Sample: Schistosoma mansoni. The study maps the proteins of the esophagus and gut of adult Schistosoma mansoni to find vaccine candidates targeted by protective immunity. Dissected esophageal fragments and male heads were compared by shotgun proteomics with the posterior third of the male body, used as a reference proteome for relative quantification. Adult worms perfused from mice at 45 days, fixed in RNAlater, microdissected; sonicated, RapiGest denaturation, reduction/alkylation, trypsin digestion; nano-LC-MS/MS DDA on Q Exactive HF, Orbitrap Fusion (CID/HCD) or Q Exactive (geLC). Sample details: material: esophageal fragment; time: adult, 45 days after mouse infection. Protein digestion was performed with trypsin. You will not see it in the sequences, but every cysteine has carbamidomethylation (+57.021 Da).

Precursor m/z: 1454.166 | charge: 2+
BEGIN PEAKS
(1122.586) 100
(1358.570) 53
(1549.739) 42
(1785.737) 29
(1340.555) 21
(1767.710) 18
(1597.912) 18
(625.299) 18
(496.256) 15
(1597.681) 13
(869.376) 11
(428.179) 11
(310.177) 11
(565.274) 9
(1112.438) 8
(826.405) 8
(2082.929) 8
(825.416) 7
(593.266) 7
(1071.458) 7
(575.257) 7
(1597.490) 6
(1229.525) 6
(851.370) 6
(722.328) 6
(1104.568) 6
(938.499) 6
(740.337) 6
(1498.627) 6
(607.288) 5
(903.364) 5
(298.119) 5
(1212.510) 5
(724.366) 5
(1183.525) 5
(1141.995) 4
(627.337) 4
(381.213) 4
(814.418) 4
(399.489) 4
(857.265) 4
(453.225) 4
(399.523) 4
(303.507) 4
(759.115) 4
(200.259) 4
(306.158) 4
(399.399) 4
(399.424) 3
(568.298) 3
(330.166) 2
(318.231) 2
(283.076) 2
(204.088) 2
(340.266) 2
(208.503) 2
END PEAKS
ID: ESAPAHFETCVEPTNDPSLTVEWYK [very high, 99%]
Modified residues: only the fixed ones
Ions assigned:
1122.586: y9
1358.570: b12
1785.737: b16
1340.555: b12-H2O
625.299: y4
496.256: y3
869.376: b8
428.179: int PTND
310.177: y2
565.274: a6
1112.438: b10-H2O
825.416: y6
593.266: b6
575.257: b6-H2O
1229.525: b11
851.370: b8-H2O
722.328: b7-H2O
1104.568: y9-H2O
938.499: y7
740.337: b7
607.288: y4-H2O
724.366: y5
627.337: int PSLTVE
453.225: int PAHF
306.158: int PAH
330.166: int TVE